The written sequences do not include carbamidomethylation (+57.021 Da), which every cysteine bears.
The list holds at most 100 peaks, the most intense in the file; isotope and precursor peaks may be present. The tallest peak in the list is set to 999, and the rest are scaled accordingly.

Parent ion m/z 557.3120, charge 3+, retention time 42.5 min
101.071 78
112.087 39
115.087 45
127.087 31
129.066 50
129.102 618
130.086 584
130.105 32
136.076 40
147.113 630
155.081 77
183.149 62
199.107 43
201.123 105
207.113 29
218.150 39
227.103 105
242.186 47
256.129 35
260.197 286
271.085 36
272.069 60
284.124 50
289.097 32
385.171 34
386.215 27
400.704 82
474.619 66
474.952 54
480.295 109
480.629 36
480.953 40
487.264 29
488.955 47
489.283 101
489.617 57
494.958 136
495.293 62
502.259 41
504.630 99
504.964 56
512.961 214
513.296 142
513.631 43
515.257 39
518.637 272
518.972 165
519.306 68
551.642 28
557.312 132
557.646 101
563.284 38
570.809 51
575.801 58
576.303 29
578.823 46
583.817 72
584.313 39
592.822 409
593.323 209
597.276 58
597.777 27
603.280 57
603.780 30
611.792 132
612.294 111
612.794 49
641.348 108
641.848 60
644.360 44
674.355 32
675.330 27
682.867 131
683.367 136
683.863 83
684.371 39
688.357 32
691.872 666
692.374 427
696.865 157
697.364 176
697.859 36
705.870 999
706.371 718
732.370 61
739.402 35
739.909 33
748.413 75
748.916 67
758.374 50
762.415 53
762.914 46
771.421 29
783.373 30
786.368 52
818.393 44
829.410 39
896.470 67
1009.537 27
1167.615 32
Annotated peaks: 101.071 [a1], 112.087 [Imm-R-NH3], 127.087 [internal GP-CO], 129.102 [y1-H2O], 130.086 [y1-NH3], 130.105 [y1-H2O isotope], 147.113 [y1], 155.081 [internal GP], 199.107 [internal PE-CO], 227.103 [internal PE], 242.186 [y2-H2O], 256.129 [internal TGP], 260.197 [y2], 284.124 [internal GPE], 385.171 [internal TGPE], 386.215 [b3], 400.704 [b6++], 487.264 [a4], 515.257 [b4], 557.312 [precursor+++], 557.646 [precursor+++ isotope], 583.817 [b10-H2O++], 592.822 [b10++], 593.323 [b10++ isotope], 641.348 [b11++], 641.848 [b11++ isotope], 644.360 [y6], 696.865 [b12-H2O++], 697.364 [b12-NH3++], 697.859 [b12-NH3++ isotope], 705.870 [b12++], 706.371 [b12++ isotope], 762.415 [b13++], 762.914 [b13++ isotope], 783.373 [b6-NH3], 1009.537 [b8-NH3], 1167.615 [b10-NH3]
Peptide call: QTREERIITGPEIK - 99%
Calculated mass: 1668.9159 Da; Precursor error: -1.0 ppm; Matched intensity: 55%; Bonds covered: 8 of 13; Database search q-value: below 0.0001; Measured neutral mass: 1668.914 Da; Residues the ladder does not order: Q1-R3, E5-R6, T9-G10

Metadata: In terms of species, the sample is from Mus musculus. Sample details: fraction: SAX fraction pH 11. Digested with trypsin. Fragmentation used: HCD.